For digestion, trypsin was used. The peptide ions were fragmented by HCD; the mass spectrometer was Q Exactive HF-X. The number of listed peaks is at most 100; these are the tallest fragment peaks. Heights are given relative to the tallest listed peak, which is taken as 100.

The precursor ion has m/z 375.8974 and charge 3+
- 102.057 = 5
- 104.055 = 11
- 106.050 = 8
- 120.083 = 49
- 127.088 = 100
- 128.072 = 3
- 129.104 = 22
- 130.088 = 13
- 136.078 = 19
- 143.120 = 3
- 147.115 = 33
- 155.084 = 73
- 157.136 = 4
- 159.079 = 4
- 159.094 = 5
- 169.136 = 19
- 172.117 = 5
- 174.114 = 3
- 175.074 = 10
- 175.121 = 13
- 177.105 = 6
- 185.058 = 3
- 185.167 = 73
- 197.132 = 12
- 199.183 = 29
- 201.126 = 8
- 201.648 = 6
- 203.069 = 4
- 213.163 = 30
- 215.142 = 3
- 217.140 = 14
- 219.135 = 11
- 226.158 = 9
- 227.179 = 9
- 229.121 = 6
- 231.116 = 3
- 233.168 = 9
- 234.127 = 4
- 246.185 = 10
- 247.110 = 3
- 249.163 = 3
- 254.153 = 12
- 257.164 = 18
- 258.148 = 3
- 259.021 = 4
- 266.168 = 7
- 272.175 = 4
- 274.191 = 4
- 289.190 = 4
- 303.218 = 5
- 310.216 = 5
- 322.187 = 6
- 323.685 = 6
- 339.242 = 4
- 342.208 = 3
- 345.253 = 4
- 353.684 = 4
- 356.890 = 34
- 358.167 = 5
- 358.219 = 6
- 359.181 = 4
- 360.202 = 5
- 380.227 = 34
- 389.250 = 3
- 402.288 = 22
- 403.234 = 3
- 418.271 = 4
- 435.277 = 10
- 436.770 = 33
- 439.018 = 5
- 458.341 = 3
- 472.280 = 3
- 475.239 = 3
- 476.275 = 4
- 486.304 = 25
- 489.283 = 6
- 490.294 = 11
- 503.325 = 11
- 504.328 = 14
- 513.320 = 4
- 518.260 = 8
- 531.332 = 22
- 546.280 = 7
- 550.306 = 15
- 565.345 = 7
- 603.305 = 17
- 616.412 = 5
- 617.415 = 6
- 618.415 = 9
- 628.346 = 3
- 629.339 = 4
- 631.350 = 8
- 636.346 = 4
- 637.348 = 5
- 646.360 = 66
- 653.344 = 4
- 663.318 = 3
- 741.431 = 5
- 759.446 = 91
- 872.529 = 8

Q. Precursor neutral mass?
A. Result 1124.670 Da; calc: (m/z − 1.00728) × 3.

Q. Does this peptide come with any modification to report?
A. No reportable modification.

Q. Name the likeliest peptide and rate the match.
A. GPVILDEVRK [confident, 99%]

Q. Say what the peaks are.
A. Imm-E 102.06 | a2 127.09 | y1-H2O 129.10 | y1-NH3 130.09 | y1 147.12 | b2 155.08 | int(PV-CO) 169.14 | int(VI-CO) 185.17 | int(PV) 197.13 | int(IL-CO) 199.18 | int(LD-CO) 201.13 | y3^2 201.65 | int(VI) 213.16 | a3 226.16 | int(IL) 227.18 | int(LD) 229.12 | b3 254.15 | y4-H2O^2 257.16 | y4^2 266.17 | y2 303.22 | int(PVI) 310.22 | y5^2 323.69 | int(ILD) 342.21 | y9^3 356.89 | int(LDE) 358.17 | y6^2 380.23 | y3 402.29 | y7^2 436.77 | y8^2 486.30 | b9^2 490.29 | y4-H2O 513.32 | y4 531.33 | y5-H2O 628.35 | y5-NH3 629.34 | y5 646.36 | y6-H2O 741.43 | y6 759.45 | y7 872.53